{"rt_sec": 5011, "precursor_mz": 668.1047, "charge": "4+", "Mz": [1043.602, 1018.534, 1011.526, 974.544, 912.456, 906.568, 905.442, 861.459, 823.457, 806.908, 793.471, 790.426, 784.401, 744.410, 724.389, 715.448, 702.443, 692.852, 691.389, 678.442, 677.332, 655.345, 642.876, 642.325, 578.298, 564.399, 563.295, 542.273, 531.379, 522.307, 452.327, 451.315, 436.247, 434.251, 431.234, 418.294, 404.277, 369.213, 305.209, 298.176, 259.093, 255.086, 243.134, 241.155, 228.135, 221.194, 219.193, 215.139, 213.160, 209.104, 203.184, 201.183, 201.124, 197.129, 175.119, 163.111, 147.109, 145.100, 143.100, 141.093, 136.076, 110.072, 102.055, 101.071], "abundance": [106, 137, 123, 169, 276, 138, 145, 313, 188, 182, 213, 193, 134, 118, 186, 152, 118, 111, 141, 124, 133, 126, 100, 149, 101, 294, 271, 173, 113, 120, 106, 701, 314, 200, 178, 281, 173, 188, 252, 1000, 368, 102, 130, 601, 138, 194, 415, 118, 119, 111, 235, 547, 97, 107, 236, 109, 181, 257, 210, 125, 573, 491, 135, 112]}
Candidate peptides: {"[+304.2054]-EENVEIHQTLDQTLLELNNL": "90%"}
Modified residues: an iTRAQ 8-plex tag on the N-terminus | Molecular formula: C108[13C]7H189N30[15N]O41 | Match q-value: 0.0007 | Neutral mass: 2668.390 Da | Residues whose order the peaks leave open: V4-E5, L10-D11, Q12-L20
Peak labels: 434.251: b_1, 563.295: b_2, 677.332: b_3, 905.442: b_5, 1018.534: b_6, 578.298: b_7^2, 642.325: b_8^2, 692.852: b_9^2, 806.908: b_11^2, 228.135: y_2-18, 912.456: b_13-18^2, 101.071: immonium Q, 102.055: immonium E, 110.072: immonium H, 305.209: tag ion

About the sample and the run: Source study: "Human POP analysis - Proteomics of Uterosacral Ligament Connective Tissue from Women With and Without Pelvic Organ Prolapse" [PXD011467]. This one is from Homo sapiens. The sample: material: uterosacral ligament connective tissue. The proteins had been digested by trypsin. The instrument in this experiment was Q Exactive.